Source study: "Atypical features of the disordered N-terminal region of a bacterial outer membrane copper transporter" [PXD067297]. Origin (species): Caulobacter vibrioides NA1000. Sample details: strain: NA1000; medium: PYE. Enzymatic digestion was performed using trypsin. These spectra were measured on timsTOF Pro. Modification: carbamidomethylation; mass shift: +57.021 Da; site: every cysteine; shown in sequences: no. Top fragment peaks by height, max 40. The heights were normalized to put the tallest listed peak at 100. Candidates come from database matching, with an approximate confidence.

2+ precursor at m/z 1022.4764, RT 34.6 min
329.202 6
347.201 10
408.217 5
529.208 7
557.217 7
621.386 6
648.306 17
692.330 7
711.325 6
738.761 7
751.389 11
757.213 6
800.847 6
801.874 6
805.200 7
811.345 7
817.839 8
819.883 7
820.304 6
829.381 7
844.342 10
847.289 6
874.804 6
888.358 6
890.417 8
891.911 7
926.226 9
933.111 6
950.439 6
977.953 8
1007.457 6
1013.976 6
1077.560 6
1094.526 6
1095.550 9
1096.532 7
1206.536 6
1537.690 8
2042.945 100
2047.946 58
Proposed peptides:
1. TYAAVN[Deamidated]ASGNPSYVDGFGPR (40%)
Fragment assignments: 648.306 y6; 692.330 b7; 890.417 y18²⁺; 950.439 b10; 1013.976 precursor-NH3²⁺; 1094.526 y10